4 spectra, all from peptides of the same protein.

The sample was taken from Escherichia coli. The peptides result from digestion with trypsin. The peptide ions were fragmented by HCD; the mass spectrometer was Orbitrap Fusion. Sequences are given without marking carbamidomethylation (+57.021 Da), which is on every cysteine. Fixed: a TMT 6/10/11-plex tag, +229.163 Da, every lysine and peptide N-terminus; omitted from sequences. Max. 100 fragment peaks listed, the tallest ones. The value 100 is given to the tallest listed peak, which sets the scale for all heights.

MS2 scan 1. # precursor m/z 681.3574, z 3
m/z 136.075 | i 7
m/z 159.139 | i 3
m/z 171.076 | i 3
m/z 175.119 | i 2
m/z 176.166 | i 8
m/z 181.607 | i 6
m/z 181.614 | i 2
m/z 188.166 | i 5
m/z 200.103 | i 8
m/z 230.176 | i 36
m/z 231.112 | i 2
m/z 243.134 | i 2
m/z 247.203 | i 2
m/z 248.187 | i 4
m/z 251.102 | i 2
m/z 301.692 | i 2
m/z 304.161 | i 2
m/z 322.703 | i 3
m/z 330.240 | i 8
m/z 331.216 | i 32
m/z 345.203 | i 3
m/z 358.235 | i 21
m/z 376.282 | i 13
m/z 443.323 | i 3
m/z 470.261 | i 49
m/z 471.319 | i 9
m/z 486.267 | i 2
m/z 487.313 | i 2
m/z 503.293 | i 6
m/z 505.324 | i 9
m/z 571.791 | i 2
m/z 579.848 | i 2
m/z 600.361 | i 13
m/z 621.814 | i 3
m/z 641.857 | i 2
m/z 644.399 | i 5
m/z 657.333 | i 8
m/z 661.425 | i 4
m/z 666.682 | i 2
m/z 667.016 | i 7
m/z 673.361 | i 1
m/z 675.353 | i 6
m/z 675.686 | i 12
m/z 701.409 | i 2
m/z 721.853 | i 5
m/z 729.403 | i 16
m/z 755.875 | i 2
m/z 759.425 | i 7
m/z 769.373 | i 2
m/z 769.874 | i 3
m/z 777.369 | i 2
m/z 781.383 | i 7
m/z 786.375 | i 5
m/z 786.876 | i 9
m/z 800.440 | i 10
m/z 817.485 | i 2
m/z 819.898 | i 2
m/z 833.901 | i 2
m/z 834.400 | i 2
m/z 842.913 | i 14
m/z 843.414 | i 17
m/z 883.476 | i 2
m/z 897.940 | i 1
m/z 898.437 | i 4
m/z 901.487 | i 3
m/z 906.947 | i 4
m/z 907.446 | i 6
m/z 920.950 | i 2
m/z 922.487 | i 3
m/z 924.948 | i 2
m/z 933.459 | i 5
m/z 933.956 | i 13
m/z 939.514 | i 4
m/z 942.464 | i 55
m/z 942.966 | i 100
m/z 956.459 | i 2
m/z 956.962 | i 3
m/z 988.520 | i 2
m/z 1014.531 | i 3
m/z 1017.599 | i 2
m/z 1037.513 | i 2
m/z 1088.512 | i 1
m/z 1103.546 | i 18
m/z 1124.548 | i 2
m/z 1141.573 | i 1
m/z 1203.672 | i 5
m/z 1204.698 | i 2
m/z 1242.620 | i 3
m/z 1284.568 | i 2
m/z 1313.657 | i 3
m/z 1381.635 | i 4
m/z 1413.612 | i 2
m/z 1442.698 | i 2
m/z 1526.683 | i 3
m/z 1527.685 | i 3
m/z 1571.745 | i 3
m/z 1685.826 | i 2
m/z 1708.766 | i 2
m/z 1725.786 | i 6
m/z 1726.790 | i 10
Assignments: imm(Y) at 136.075 | IE internal at 243.134 | y3-NH3++ at 322.703 | a1+ at 330.240 | y3++ at 331.216 | b1+ at 358.235 | y1+ at 376.282 | a2+ at 443.323 | y5++ at 470.261 | b2+ at 471.319 | y2-H2O+ at 487.313 | y2+ at 505.324 | b3+ at 600.361 | y8++ at 621.814 | y3-NH3+ at 644.399 | y9++ at 657.333 | y3+ at 661.425 | prec-H2O+++ at 675.353 | prec-NH3+++ at 675.686 | a4+ at 701.409 | y10++ at 721.853 | b4+ at 729.403 | y4-NH3+ at 759.425 | b11++ at 769.373 | b11++ isotope at 769.874 | y11-H2O++ at 777.369 | y11++ at 786.375 | y11++ isotope at 786.876 | b5+ at 800.440 | b12++ at 833.901 | y12-NH3++ at 834.400 | y12++ at 842.913 | y12++ isotope at 843.414 | b6-H2O+ at 883.476 | b6+ at 901.487 | y5-NH3+ at 922.487 | y5+ at 939.514 | b7+ at 988.520 | y6-NH3+ at 1037.513 | b8+ at 1103.546 | y7-NH3+ at 1124.548 | y7+ at 1141.573 | y8+ at 1242.620 | y9+ at 1313.657 | b10+ at 1381.635 | y10+ at 1442.698 | y11+ at 1571.745
Peptide matches:
#1 QIEEATSDYDREK | 0.99

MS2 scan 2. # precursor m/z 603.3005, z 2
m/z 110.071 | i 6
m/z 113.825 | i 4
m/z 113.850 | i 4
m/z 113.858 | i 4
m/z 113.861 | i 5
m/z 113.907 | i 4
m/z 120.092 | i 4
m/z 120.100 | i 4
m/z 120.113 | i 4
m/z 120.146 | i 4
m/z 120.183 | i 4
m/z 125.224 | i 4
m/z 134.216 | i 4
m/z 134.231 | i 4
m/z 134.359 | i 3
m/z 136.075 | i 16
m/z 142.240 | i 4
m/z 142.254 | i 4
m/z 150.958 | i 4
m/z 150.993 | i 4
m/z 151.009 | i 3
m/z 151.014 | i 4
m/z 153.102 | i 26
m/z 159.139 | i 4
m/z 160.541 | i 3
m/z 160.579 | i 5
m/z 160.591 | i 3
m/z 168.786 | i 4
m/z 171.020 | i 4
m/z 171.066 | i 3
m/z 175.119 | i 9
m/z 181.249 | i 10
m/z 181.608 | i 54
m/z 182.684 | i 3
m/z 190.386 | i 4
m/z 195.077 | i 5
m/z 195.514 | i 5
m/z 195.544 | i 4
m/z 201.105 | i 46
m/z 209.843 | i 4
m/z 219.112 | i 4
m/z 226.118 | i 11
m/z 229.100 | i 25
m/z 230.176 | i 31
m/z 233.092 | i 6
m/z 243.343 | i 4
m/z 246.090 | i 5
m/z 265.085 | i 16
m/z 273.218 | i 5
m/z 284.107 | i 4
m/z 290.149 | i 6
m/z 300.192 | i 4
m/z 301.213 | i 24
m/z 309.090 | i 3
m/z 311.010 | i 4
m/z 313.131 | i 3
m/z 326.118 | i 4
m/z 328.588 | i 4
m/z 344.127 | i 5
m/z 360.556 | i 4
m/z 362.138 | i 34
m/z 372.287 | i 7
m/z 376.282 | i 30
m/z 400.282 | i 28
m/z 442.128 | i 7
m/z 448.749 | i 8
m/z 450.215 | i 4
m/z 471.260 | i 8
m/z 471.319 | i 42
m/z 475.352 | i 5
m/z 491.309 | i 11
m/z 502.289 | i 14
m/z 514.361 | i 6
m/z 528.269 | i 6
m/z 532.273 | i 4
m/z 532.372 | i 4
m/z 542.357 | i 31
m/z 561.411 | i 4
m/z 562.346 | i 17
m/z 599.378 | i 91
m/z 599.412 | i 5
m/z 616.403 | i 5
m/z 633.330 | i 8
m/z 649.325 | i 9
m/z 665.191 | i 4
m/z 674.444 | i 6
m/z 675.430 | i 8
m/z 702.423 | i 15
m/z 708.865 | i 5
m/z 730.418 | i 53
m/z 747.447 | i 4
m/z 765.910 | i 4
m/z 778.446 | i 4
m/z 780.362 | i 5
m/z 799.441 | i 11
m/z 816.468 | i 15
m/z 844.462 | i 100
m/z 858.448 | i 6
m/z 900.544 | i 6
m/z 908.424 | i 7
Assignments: y2+ at 265.085 | a1+ at 273.218 | b1+ at 301.213 | y3-H2O+ at 344.127 | y3+ at 362.138 | a2+ at 372.287 | b2+ at 400.282 | b3+ at 471.319 | a4+ at 514.361 | b4+ at 542.357 | b5+ at 599.378 | a6+ at 702.423 | b6+ at 730.418 | a7+ at 816.468 | b7+ at 844.462
Peptide matches:
#1 AVAAGMNPMD | 0.99

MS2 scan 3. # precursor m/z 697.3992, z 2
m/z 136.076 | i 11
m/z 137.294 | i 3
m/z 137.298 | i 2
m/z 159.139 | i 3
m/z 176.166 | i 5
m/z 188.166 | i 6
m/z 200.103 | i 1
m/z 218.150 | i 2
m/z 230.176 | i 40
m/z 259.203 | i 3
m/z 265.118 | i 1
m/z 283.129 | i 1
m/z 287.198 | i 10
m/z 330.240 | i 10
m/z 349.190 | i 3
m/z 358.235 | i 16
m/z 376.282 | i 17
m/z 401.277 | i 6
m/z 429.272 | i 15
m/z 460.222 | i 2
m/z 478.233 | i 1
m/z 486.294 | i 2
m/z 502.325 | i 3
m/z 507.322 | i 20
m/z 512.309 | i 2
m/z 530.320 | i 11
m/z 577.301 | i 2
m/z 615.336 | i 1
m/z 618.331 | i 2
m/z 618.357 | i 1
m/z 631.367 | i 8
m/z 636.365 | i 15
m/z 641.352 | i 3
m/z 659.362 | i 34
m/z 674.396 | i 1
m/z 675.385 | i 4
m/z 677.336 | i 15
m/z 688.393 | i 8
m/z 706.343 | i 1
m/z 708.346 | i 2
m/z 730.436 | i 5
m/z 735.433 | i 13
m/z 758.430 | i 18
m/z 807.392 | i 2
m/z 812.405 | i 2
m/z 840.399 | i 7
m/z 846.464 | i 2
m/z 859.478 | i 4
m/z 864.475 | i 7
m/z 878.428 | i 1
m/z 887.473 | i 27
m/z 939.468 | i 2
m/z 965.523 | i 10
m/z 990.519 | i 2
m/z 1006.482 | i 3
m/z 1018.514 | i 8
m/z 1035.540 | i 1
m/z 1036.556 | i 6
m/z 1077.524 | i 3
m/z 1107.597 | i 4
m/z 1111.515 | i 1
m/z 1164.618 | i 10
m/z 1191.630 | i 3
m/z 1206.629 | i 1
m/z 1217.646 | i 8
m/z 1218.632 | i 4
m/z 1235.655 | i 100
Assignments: a1+ at 259.203 | b1+ at 287.198 | a2+ at 330.240 | b2+ at 358.235 | y1+ at 376.282 | a3+ at 401.277 | b3+ at 429.272 | a4+ at 502.325 | y2+ at 507.322 | b4-H2O+ at 512.309 | b4+ at 530.320 | y3-H2O+ at 618.357 | a5+ at 631.367 | y3+ at 636.365 | b5-H2O+ at 641.352 | b5+ at 659.362 | prec-H2O++ at 688.393 | a6+ at 730.436 | y4+ at 735.433 | b6+ at 758.430 | y5-H2O+ at 846.464 | a7+ at 859.478 | y5+ at 864.475 | b7+ at 887.473 | y6+ at 965.523 | a8+ at 990.519 | b8+ at 1018.514 | y7+ at 1036.556 | y8+ at 1107.597
Peptide matches:
#1 GAATEVEMK | 0.99

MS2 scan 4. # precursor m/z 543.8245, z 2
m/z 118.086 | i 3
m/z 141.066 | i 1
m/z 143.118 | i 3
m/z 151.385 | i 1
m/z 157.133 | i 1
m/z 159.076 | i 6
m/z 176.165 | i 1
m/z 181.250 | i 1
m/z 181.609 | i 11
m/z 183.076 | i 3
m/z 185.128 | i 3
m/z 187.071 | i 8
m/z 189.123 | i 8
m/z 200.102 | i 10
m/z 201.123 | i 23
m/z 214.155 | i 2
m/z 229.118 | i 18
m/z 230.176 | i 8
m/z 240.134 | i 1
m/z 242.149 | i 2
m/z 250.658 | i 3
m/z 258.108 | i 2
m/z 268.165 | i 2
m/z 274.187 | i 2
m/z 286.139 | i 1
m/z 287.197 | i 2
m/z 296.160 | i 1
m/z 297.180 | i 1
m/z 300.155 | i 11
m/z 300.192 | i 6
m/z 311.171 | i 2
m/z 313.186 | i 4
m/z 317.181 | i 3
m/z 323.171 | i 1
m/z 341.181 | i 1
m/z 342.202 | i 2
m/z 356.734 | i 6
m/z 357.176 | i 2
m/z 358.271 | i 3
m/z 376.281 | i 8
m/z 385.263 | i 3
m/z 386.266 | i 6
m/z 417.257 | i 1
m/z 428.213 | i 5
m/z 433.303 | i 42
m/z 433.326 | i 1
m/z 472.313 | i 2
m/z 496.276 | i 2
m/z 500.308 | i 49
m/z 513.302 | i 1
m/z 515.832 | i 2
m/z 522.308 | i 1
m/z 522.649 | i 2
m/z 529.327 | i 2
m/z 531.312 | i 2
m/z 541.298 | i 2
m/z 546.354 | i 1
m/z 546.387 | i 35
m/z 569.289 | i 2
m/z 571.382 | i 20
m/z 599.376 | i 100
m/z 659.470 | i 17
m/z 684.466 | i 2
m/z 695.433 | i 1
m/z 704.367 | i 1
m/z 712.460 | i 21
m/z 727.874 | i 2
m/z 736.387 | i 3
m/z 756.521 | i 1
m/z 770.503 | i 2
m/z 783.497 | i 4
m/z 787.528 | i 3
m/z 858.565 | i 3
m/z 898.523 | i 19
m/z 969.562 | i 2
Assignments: y1+ at 118.086 | LA-CO internal at 157.133 | AD-CO internal at 159.076 | LA internal at 185.128 | AD internal at 187.071 | y2+ at 189.123 | ADA internal at 258.108 | y3-H2O+ at 286.139 | b1+ at 287.197 | LAD internal at 300.155 | VNV internal at 313.186 | y4-H2O+ at 357.176 | a2+ at 358.271 | b2+ at 386.266 | a3+ at 472.313 | b3+ at 500.308 | a4+ at 571.382 | b4+ at 599.376 | a5+ at 684.466 | b5-NH3+ at 695.433 | b5+ at 712.460 | b6+ at 783.497 | b7+ at 898.523 | b8+ at 969.562
Peptide matches:
#1 GVNVLADAV | 0.99

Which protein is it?
Chaperonin GroEL (groEL, P0A6F7).

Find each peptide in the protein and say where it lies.
GVNVLADAV (19-27), AVAAGMNPMD (106-115), QIEEATSDYDREK (352-364), GAATEVEMK (382-390).

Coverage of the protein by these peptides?
7%, that is 41 of 548 residues.